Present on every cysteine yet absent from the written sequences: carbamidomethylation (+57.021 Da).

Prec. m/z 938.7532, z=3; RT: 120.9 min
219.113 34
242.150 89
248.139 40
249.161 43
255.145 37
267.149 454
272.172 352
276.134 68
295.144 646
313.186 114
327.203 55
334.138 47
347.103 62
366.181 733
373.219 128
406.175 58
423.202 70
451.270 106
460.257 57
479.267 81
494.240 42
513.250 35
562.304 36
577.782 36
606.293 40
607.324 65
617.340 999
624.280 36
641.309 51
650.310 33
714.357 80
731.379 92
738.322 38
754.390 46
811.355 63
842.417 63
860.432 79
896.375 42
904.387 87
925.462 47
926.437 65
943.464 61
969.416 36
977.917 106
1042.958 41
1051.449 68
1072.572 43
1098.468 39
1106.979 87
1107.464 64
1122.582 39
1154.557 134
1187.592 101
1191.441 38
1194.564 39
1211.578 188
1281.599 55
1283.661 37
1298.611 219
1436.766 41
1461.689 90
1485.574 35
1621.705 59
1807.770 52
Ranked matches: unknown
Observed mass: 2813.238 Da

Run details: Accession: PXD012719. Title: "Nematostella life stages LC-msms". Species of origin: Nematostella vectensis. Enzymatic digestion was performed using trypsin. Instrument: Q Exactive, HCD.